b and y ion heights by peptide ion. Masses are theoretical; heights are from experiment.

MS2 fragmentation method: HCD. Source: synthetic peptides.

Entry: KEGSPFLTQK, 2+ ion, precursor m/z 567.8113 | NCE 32
147.113	30	y1
258.145	40	b2
275.171	17	y2
376.219	41	y3
402.198	11	b4
489.303	13	y4
646.320	25	b6
733.424	63	y6
759.404	27	b7
820.456	13	y7
860.451	29	b8
877.478	100	y8
988.510	27	b9
1006.520	95	y9

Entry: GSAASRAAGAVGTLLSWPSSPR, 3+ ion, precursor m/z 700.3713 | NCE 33
145.061	1	b2
175.119	2	y1
272.148	6	y5^2
272.172	5	y2
359.204	3	y3
365.188	3	y6^2
400.704	5	b10^2
446.236	6	y4
450.238	5	b11^2
478.749	4	b12^2
529.273	7	b13^2
530.268	3	b6
543.289	100	y5
585.815	2	b14^2
601.305	2	b7
642.357	1	b15^2
672.342	7	b8
685.875	1	y13^2
729.364	41	b9
800.401	25	b10
816.400	75	y7
899.469	17	b11
929.484	39	y8
956.491	9	b12
1042.568	7	y9
1057.538	17	b13
1143.616	4	y10
1170.623	9	b14
1200.637	5	y11
1283.707	3	b15
1370.739	3	y13

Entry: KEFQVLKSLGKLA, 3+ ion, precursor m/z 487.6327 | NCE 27
203.139	59	y2
258.145	8	b2
267.140	6	b4^2
331.234	6	y3
358.737	30	y7^2
388.255	42	y4
415.279	11	y8^2
480.779	9	b8^2
501.340	25	y5
528.842	8	y10^2
533.272	25	b4
537.321	9	b9^2
565.832	8	b10^2
588.372	92	y6
602.377	51	y11^2
629.880	100	b11^2
632.340	53	b5
666.898	81	y12^2
686.422	6	b12^2
716.466	51	y7
745.424	55	b6
829.551	19	y8
873.519	11	b7
928.619	8	y9
1130.657	8	b10

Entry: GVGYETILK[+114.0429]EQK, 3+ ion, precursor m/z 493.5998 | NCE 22
147.113	3	y1
157.097	18	b2
214.119	2	b3
275.171	2	y2
323.680	1	y4^2
380.222	3	y5^2
404.214	6	y3
487.287	3	y7^2
551.809	8	y8^2
607.272	2	b6
633.340	7	y9^2
646.352	13	y4
661.851	100	y10^2
720.356	1	b7
759.436	19	y5
872.520	4	y6
973.568	7	y7
1102.610	2	y8

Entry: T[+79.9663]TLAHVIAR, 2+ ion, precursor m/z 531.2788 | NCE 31
175.119	25	y1
246.156	6	y2
298.187	48	y5^2
333.706	26	y6^2
359.240	19	y3
390.248	18	y7^2
440.772	16	y8^2
458.309	42	y4
595.367	68	y5
666.405	100	y6
779.489	19	y7
880.536	19	y8

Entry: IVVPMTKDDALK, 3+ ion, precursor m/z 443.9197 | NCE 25
147.113	4	y1
213.160	19	b2
312.228	1	b3
331.234	2	y3
446.261	1	y4
461.239	3	y8^2
509.766	100	y9^2
559.300	68	y10^2
561.288	2	y5
608.834	12	y11^2
689.383	2	y6
790.430	6	y7
921.471	4	y8
1018.524	8	y9

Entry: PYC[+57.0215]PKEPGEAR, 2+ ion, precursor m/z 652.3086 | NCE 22
175.119	4	y1
246.156	49	y2
261.123	9	b2
421.154	76	b3
522.251	100	y9^2
529.273	35	y5
603.782	27	y10^2
646.302	6	b5
658.315	6	y6
775.344	24	b6
786.410	5	y7
883.463	81	y8
1043.494	13	y9
1058.461	36	b9

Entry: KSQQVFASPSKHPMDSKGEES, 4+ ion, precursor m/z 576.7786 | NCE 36
106.050	9	y1
216.134	22	b2
235.092	5	y2
236.629	10	b4^2
286.164	15	b5^2
344.193	8	b3
359.698	11	b6^2
395.216	4	b7^2
421.157	2	y4
438.732	3	b8^2
472.251	56	b4
476.886	37	y13^3
490.205	37	y9^2
505.896	11	y14^3
549.251	9	y5
558.735	9	y10^2
571.320	100	b5
578.598	4	y16^3
622.782	4	y11^2
636.284	19	y6
666.298	11	y12^2
714.825	75	y13^2
718.388	28	b6
751.310	14	y7
758.341	33	y14^2
789.425	18	b7
793.859	28	y15^2
867.394	14	y16^2
882.351	7	y8
916.928	2	y17^2
979.404	37	y9
1116.463	8	y10

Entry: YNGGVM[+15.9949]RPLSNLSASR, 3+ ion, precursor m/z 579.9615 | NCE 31
175.119	5	y1
278.114	19	b2
333.188	4	y3
335.135	1	b3
392.156	1	b4
420.220	19	y4
446.211	2	b8^2
533.304	7	y5
550.812	8	y10^2
624.330	24	y11^2
647.347	7	y6
673.864	11	y12^2
702.375	18	y13^2
730.886	100	y14^2
734.379	8	y7
787.907	43	y15^2
944.516	11	y9

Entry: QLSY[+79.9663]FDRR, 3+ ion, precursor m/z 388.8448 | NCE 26
166.114	17	y2^2
175.119	8	y1
223.627	2	y3^2
297.161	11	y4^2
331.220	8	y2
418.676	12	y5^2
462.192	100	y6^2
495.708	3	b7^2
518.734	10	y7^2